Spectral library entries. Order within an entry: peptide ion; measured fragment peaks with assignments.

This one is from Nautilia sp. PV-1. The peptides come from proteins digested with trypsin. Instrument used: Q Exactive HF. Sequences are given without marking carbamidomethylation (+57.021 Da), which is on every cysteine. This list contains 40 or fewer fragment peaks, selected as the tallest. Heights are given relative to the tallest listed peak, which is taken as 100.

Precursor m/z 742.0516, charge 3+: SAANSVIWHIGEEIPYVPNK
-----
mz 358.208 h 100 ion y3
mz 717.391 h 53 ion y6
mz 159.076 h 49 ion b2
mz 131.081 h 47 ion y2^2+
mz 1145.579 h 18 ion y10
mz 230.113 h 17 ion b3
mz 212.102 h 15 ion b3-H2O
mz 129.102 h 14 ion y1-H2O
mz 437.230 h 13 ion internal-IWH
mz 359.202 h 12 ion y6^2+
mz 341.181 h 11 ion y3-NH3
mz 865.420 h 11
mz 261.123 h 10 ion internal-PY
mz 457.277 h 10 ion y4
mz 340.198 h 9 ion y3-H2O
mz 261.155 h 9 ion y2
mz 185.091 h 9
mz 324.146 h 9 ion internal-WH
mz 360.191 h 8 ion internal-PYV
mz 698.367 h 8 ion y12^2+
mz 136.075 h 8 ion Imm-Y
mz 147.113 h 8 ion y1
mz 186.087 h 8 ion internal-AN
mz 233.128 h 8 ion internal-PY-CO
mz 1395.694 h 7
mz 978.502 h 7
mz 1236.594 h 7
mz 791.904 h 7 ion y13^2+ isotope
mz 1259.666 h 7 ion y11 isotope
mz 1258.662 h 6 ion y11
mz 120.081 h 6
mz 299.061 h 6
mz 110.071 h 6 ion Imm-H
mz 788.377 h 6
mz 791.402 h 6 ion y13^2+
mz 1164.598 h 6
mz 159.091 h 6 ion Imm-W
mz 752.334 h 5
mz 1038.524 h 5
mz 1394.657 h 5 ion b13
-----
Match confidence: 99%

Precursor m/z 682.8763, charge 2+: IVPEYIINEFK
-----
mz 926.497 h 100 ion y7
mz 227.102 h 76 ion internal-PE
mz 185.165 h 59 ion a2
mz 576.800 h 55 ion y9^2+
mz 1152.590 h 50 ion y9
mz 199.108 h 48 ion internal-PE-CO
mz 1055.540 h 40 ion y8
mz 650.350 h 38 ion y5
mz 390.166 h 37 ion internal-PEY
mz 763.433 h 36 ion y6
mz 537.268 h 29 ion y4
mz 294.181 h 23 ion y2
mz 129.102 h 23 ion y1-H2O
mz 147.113 h 22 ion y1
mz 567.311 h 20
mz 120.081 h 20 ion Imm-F
mz 136.076 h 18 ion Imm-Y
mz 213.160 h 18 ion b2
mz 503.249 h 17 ion internal-PEYI
mz 475.255 h 13
mz 130.086 h 13 ion y1-NH3
mz 633.327 h 6 ion y5-NH3
mz 616.332 h 6 ion internal-PEYII
mz 859.418 h 5
mz 520.240 h 5 ion y4-NH3
mz 215.139 h 5
mz 201.123 h 4
mz 730.372 h 4 ion internal-PEYIIN
mz 197.128 h 4 ion internal-VP
mz 187.144 h 4
mz 1152.990 h 4
mz 244.092 h 4 ion internal-NE
mz 299.124 h 4
mz 229.119 h 4
mz 405.212 h 3 ion y3-H2O
mz 235.108 h 3
mz 249.160 h 3
mz 102.055 h 3 ion Imm-E
mz 265.236 h 3
mz 228.134 h 3 ion internal-IN
-----
Match confidence: 99%

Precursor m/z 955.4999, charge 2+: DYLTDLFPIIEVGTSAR
-----
mz 1042.587 h 100 ion y10
mz 1189.654 h 32 ion y11
mz 279.097 h 17 ion b2
mz 251.102 h 10 ion a2
mz 1302.734 h 10 ion y12
mz 392.180 h 9 ion b3
mz 590.322 h 9 ion y6
mz 216.025 h 8
mz 216.041 h 8
mz 1417.758 h 6 ion y13
mz 1518.796 h 6 ion y14
mz 719.366 h 6 ion y7
mz 608.253 h 6 ion b5
mz 216.052 h 6
mz 590.244 h 5 ion b5-H2O
mz 491.255 h 5 ion y5
mz 703.327 h 3 ion b6-H2O
mz 721.337 h 3 ion b6
mz 330.165 h 3 ion internal-LTD
mz 493.228 h 3 ion b4
mz 832.448 h 3 ion y8
mz 272.171 h 2
mz 850.392 h 2 ion b7-H2O
mz 136.075 h 2 ion Imm-Y
mz 209.114 h 2
mz 317.243 h 2
mz 683.335 h 2
mz 606.310 h 2
mz 415.254 h 2
mz 120.081 h 2 ion Imm-F
-----
Match confidence: 99%

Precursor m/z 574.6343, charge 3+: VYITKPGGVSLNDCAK
-----
mz 129.102 h 100 ion y1-H2O
mz 1117.530 h 76 ion y11
mz 136.076 h 71 ion Imm-Y
mz 235.144 h 63 ion a2
mz 214.704 h 52
mz 908.446 h 40
mz 230.149 h 34 ion internal-TK
mz 1021.535 h 31
mz 263.139 h 22 ion b2
mz 551.293 h 21
mz 623.315 h 20 ion y12^2+
mz 779.403 h 19
mz 559.268 h 17 ion y11^2+
mz 807.364 h 17 ion y7
mz 730.379 h 16 ion y14^2+
mz 173.128 h 15
mz 607.248 h 11 ion y5
mz 666.320 h 8
mz 811.911 h 8 ion y15^2+
mz 197.164 h 7
mz 120.081 h 6
mz 147.113 h 6 ion y1
mz 1100.505 h 6 ion y11-NH3
mz 378.179 h 5 ion y3
mz 249.160 h 5 ion internal-YI-CO
mz 277.154 h 5 ion internal-YI
mz 212.139 h 4 ion internal-TK-H2O
mz 971.428 h 4
mz 225.159 h 4
mz 292.494 h 4
mz 311.171 h 4 ion internal-PGGV
mz 215.138 h 4 ion internal-IT
-----
Match confidence: 99%

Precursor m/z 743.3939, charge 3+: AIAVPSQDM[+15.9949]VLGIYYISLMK
-----
mz 256.165 h 100 ion b3
mz 185.128 h 72 ion b2
mz 1087.586 h 70 ion y9
mz 157.134 h 68 ion a2
mz 917.479 h 63 ion y7
mz 136.076 h 60 ion Imm-Y
mz 478.269 h 52 ion y4
mz 674.277 h 40 ion internal-PSQDM[+15.9949]V
mz 937.972 h 39
mz 754.418 h 37 ion y6
mz 147.113 h 36 ion y1
mz 303.324 h 28
mz 175.119 h 19
mz 299.061 h 19
mz 1201.664 h 18 ion y10 isotope
mz 591.351 h 17 ion y5
mz 327.239 h 17 ion a4
mz 575.212 h 16 ion internal-PSQDM[+15.9949]
mz 143.118 h 16 ion internal-AV-CO
mz 1028.504 h 15 ion b10
mz 646.282 h 15
mz 301.059 h 14
mz 120.081 h 14
mz 361.027 h 13
mz 706.126 h 13
mz 1200.663 h 13 ion y10
mz 359.028 h 13
mz 355.234 h 13 ion b4
mz 119.414 h 12
mz 428.178 h 12 ion internal-PSQD
mz 929.445 h 12 ion b9
mz 844.391 h 12
mz 171.114 h 11 ion internal-AV
mz 130.087 h 10 ion y1-NH3
-----
Match confidence: 99%

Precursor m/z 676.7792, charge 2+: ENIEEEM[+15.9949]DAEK
-----
mz 214.900 h 100
mz 244.092 h 36 ion b2
mz 226.082 h 34 ion b2-H2O
mz 932.383 h 31 ion y8-CH4SO
mz 867.338 h 31 ion y7
mz 996.377 h 27 ion y8
mz 294.144 h 27
mz 311.170 h 25
mz 738.296 h 12 ion y6
mz 347.192 h 12 ion y3
mz 1109.457 h 11 ion y9
mz 147.113 h 10 ion y1
mz 803.342 h 9 ion y7-CH4SO
mz 339.166 h 9 ion b3-H2O
mz 102.055 h 9 ion a1
mz 462.219 h 8 ion y4
mz 129.950 h 8
mz 199.071 h 8
-----
Match confidence: 99%